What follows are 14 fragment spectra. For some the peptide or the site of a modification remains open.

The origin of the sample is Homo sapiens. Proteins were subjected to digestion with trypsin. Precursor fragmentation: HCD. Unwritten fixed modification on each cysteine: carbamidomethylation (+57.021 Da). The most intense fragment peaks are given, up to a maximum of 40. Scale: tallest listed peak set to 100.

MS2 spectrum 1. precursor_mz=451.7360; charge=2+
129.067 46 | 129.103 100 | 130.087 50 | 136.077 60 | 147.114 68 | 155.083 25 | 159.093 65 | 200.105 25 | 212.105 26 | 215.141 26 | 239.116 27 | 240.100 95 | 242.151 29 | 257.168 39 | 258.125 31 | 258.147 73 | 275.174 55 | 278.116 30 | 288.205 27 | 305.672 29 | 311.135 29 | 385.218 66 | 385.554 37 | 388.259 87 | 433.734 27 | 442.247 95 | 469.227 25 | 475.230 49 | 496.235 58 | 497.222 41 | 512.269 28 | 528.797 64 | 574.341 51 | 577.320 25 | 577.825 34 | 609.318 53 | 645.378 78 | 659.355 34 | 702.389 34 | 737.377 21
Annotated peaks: y1 147.114; y2 275.174; y3 388.259; y4 574.341; y5 645.378; y1-H2O 129.103; y1-NH3 130.087; y2-NH3 258.147; b2-H2O 239.116; b2-NH3 240.100; b3-NH3 311.135; b4-H2O 496.235; b4-NH3 497.222; b5-H2O 609.318; b6-H2O 737.377; parent-H2O(2+) 442.247; int(QA) 200.105; int(IQ) 242.151; int(AW) 258.125; W immonium 159.093
Best hit: QQAWIQK with an M+1 precursor
How sure: strong

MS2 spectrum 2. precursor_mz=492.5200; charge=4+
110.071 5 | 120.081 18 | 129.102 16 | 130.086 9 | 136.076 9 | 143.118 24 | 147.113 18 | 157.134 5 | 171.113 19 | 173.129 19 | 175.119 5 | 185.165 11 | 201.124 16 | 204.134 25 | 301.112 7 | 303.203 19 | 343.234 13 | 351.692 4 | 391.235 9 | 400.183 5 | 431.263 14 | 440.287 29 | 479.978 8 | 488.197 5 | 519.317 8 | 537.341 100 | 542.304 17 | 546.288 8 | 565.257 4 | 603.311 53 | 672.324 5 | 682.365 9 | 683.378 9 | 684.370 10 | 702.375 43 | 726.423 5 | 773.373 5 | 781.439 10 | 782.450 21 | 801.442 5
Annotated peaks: y1 147.113; y2 204.134; y3 303.203; y5 431.263; y6 546.288; y7 603.311; y8 702.375; y8(2+) 351.692; y1-H2O 129.102; y1-NH3 130.086; y8-H2O 684.370; int(GDGA) 301.112
Best hit: SAPPELGIKCVLVGDGAVGK
How sure: strong

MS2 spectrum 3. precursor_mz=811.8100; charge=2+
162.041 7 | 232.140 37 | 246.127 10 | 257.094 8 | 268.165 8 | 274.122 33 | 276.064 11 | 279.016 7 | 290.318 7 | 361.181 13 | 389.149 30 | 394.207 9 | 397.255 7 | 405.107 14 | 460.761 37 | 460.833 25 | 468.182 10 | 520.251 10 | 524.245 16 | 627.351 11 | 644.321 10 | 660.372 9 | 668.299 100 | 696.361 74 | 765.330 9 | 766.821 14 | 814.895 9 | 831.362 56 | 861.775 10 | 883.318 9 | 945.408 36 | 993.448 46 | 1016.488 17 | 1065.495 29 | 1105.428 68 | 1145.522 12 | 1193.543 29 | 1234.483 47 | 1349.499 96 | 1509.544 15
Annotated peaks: y2 232.140; y3 361.181; y4 524.245; y6 668.299; y7 831.362; y8 945.408; y9 1105.428; y10 1234.483; y11 1349.499; y12 1509.544; b2 274.122; b3 389.149; a2 246.127; int(CD) 276.064; int(CDE) 405.107
Best hit: ICDECNYGSYQ(deam)GR
How sure: very strong

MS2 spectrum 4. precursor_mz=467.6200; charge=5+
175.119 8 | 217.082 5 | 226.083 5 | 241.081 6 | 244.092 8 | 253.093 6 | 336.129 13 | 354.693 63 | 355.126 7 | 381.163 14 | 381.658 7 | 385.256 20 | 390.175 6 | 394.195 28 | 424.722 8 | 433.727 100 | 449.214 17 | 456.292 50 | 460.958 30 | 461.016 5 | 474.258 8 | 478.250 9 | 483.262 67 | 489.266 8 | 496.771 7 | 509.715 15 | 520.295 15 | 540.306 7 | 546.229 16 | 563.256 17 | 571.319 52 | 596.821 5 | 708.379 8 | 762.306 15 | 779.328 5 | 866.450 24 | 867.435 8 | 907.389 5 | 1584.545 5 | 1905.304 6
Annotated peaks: y1 175.119; y3 385.256; y4 456.292; y5 571.319; y6 708.379; y6(2+) 354.693; y8 866.450; y8(2+) 433.727; y9(2+) 483.262; y11(2+) 596.821; y8-H2O(2+) 424.722; y9-H2O(2+) 474.258; int(TD) 217.082; int(DQ) 244.092; int(HD) 253.093
Best hit: (ac)-M(ox)HDLNTDQENLVGTHDAPIR
How sure: strong

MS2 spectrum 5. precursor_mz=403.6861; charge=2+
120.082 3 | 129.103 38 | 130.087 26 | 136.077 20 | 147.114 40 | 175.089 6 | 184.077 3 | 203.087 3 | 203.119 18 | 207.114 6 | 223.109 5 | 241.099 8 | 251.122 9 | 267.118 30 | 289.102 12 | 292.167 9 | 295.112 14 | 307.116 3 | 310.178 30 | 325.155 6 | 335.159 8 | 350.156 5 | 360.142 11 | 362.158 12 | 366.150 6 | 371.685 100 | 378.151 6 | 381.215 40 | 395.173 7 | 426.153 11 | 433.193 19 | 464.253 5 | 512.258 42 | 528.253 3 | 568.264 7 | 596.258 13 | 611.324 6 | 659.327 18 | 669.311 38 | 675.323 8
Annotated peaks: y1 147.114; y2 310.178; y3 381.215; y4 512.258; y5 659.327; b2 295.112; b3 426.153; y1-H2O 129.103; y1-NH3 130.087; y2-H2O 292.167; b3-CH4SO 362.158; b4-CH4SO 433.193; b5-CH4SO 596.258; a2 267.118; parent-CH4SO(2+) 371.685; parent-NH3(2+) 395.173; int(MA-CO) 175.089; int(MA) 203.087; int(FMA) 350.156; int(MAY) 366.150; F immonium 120.082; Y immonium 136.077
Best hit: M(ox)FMAYK
How sure: very strong

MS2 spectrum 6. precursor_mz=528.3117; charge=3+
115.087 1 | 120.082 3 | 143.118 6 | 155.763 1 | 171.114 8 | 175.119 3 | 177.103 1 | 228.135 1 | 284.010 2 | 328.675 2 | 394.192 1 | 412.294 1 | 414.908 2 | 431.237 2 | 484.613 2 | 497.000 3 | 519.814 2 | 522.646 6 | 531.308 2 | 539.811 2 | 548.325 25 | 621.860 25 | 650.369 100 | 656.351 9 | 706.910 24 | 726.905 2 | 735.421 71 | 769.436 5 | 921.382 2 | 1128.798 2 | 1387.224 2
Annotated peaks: y1 175.119; y4 431.237; y6 656.351; y6(2+) 328.675; y7 769.436; y9(2+) 519.814; y10(2+) 548.325; y11(2+) 621.860; y12(2+) 650.369; y13(2+) 706.910; y14(2+) 735.421; b2 171.114; y10-NH3(2+) 539.811; y14-NH3(2+) 726.905; a2 143.118; int(GIG) 228.135; F immonium 120.082
Best hit: IGIGFGLRLPQGQAR
How sure: very strong

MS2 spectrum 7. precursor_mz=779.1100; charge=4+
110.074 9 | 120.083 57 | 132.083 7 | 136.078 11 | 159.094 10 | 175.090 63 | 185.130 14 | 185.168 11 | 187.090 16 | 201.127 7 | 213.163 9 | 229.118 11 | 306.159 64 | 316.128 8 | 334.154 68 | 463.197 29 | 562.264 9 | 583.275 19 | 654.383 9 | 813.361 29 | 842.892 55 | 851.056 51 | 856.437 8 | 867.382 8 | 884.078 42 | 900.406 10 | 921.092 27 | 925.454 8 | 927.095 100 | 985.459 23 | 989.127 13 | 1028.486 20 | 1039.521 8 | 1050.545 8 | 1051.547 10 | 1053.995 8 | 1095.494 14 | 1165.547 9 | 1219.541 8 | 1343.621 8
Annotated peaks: y18(2+) 985.459; y19(2+) 1053.995; y22(2+) 1219.541; y22(3+) 813.361; y23(3+) 851.056; y24(3+) 884.078; y25(3+) 927.095; y26(3+) 989.127; b2 334.154; b3 463.197; b4 562.264; a2 306.159; int(EV) 229.118; int(WE) 316.128; H immonium 110.074; F immonium 120.083; Y immonium 136.078; W immonium 159.094
Best hit: FWEVISDEHAIDSAGTYHGDSHLQLER with an M+1 precursor
How sure: moderate
Other candidates: FWEVISDEHAIDSAGTYHGDSHLQ(deam)LER, very weak
The extra dalton could be deamidation or an isotope peak.

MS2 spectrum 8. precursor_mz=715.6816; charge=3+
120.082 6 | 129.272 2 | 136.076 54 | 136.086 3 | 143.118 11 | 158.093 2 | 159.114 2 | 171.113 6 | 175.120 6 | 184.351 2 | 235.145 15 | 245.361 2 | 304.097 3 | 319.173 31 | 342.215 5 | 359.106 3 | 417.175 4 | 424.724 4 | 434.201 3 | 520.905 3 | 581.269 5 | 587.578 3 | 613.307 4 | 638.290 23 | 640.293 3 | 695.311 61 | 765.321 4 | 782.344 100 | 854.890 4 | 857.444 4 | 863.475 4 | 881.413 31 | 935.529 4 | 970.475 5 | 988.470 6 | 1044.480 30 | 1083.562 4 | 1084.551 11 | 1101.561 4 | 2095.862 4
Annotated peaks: y1 175.120; y3 319.173; y4 434.201; y5 581.269; y6 638.290; y7 695.311; y8 782.344; y9 881.413; y10 1044.480; b2 171.113; b10 857.444; b11 988.470; b12 1101.561; y1-NH3 158.093; y4-NH3 417.175; y8-NH3 765.321; b11-H2O 970.475; b12-H2O 1083.562; a2 143.118; int(GDM) 304.097; F immonium 120.082; Y immonium 136.076
Best hit: GLAGATTLGDMIYVSGGFDGSR
How sure: very strong

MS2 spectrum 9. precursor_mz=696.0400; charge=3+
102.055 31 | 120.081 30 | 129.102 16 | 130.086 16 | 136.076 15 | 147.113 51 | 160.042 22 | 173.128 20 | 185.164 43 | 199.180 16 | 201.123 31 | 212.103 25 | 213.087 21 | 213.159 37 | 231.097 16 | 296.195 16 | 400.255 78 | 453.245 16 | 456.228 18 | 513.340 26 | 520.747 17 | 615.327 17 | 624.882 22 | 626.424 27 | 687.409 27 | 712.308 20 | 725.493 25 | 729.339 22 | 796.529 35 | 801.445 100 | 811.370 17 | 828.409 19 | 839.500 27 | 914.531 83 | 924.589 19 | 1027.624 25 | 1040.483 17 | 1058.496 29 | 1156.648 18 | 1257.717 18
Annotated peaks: y1 147.113; y6 687.409; y7 801.445; y8 914.531; y9 1027.624; y10 1156.648; y11 1257.717; b2 213.159; b7 729.339; b8 828.409; b10 1058.496; y1-H2O 129.102; y1-NH3 130.086; b7-NH3 712.308; b8-NH3 811.370; b10-H2O 1040.483; a2 185.164; int(VT-CO) 173.128; int(VT) 201.123; int(TE-H2O) 213.087; int(TE) 231.097; E immonium 102.055
Best hit: IVENSDAVTEILNNAELLK with an M+1 precursor
How sure: strong

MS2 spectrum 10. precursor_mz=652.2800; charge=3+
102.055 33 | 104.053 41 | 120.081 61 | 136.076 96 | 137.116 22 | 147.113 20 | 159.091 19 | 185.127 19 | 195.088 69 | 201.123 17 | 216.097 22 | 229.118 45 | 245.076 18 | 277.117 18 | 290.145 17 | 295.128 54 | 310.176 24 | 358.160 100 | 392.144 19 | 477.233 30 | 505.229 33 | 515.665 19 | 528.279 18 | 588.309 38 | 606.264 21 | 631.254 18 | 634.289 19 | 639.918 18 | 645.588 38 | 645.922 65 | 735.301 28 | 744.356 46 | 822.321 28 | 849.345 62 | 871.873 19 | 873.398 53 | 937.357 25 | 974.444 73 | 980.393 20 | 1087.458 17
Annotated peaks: y1 147.113; y2 310.176; y4 528.279; y6 744.356; y7 873.398; y8 974.444; b2 195.088; b7 606.264; b8 735.301; b9 849.345; b10 980.393; y16-NH3(2+) 871.873; E immonium 102.055; M immonium 104.053; F immonium 120.081; Y immonium 136.076
Best hit: GHPAGGEENMTETDAFYK with an M+1 precursor
How sure: strong

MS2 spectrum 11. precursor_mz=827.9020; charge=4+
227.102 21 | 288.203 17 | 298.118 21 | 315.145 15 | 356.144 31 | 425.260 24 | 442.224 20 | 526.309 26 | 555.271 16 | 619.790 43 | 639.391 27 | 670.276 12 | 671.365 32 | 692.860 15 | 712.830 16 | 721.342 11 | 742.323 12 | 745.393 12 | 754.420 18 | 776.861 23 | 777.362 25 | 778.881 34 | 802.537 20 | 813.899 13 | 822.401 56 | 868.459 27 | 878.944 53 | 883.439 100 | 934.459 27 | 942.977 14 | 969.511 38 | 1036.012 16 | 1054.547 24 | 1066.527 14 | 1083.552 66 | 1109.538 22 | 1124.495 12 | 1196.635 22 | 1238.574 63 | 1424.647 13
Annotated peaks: y2 288.203; y3 425.260; y4 526.309; y5 639.391; y6 754.420; y7 868.459; y8 969.511; y9 1083.552; y10 1196.635; y12(2+) 692.860; y14(2+) 778.881; y15(2+) 822.401; y16(2+) 878.944; y17(2+) 942.977; y18(2+) 1036.012; y9-NH3 1066.527; y17-NH3(2+) 934.459; int(EP) 227.102; int(WQ) 315.145; int(EEP) 356.144
Best hit: (ac)-IKEEEPDPEEWQLSGDSTLNTNDLTHLR
How sure: strong

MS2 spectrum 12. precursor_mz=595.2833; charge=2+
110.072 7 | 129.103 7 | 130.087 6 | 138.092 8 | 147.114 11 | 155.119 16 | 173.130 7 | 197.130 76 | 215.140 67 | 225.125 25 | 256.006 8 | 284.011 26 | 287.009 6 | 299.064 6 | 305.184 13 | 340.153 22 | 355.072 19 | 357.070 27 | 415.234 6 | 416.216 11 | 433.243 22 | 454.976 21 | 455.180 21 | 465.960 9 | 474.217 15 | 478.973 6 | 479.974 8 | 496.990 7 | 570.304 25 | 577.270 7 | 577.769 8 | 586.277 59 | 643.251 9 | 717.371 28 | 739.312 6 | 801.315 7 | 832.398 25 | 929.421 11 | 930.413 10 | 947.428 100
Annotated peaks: y1 147.114; y3 305.184; y4 433.243; y5 570.304; y6 717.371; y7 832.398; y8 947.428; y8(2+) 474.217; y1-H2O 129.103; y1-NH3 130.087; y4-H2O 415.234; y4-NH3 416.216; y8-H2O 929.421; b2-H2O 225.125; b3-H2O 340.153; b4-H2O 455.180; b6-H2O 739.312; a2 215.140; parent-H2O(2+) 586.277; H immonium 110.072
Best hit: (ac)-SIDDFHQGTK
How sure: very strong

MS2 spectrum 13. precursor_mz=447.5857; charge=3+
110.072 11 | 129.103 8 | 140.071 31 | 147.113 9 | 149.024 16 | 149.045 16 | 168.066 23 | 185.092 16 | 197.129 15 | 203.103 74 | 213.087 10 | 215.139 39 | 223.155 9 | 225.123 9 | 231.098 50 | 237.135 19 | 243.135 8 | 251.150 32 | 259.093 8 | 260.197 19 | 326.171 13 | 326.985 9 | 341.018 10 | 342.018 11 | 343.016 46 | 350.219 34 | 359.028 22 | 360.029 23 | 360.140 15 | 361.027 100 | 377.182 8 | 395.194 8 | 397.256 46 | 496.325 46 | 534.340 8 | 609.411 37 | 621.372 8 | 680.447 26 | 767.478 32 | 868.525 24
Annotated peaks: y1 147.113; y2 260.197; y3 397.256; y4 496.325; y5 609.411; y6 680.447; y7 767.478; y8 868.525; b2 231.098; b3 360.140; y1-H2O 129.103; b2-H2O 213.087; a2 203.103; int(LT-H2O) 197.129; int(LT) 215.139; int(HL-CO) 223.155; int(EL-H2O) 225.123; int(VH) 237.135; int(EL) 243.135; int(HL) 251.150; int(EE) 259.093; int(LVH) 350.219; H immonium 110.072
Best hit: TEELTSALVHLK
How sure: very strong

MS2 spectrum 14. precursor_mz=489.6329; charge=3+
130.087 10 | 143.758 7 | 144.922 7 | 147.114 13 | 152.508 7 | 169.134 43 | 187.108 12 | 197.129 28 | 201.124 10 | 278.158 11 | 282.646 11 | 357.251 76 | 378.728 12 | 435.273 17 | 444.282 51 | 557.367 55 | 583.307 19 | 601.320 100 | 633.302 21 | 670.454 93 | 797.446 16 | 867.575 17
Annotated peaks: y1 147.114; y3 357.251; y4 444.282; y5 557.367; y6 670.454; b5 601.320; b7 797.446; y1-NH3 130.087; b5-H2O 583.307; int(PV-CO) 169.134; int(PV) 197.129; int(IS) 201.124
Best hit: KEETIPVIISPLK
How sure: very strong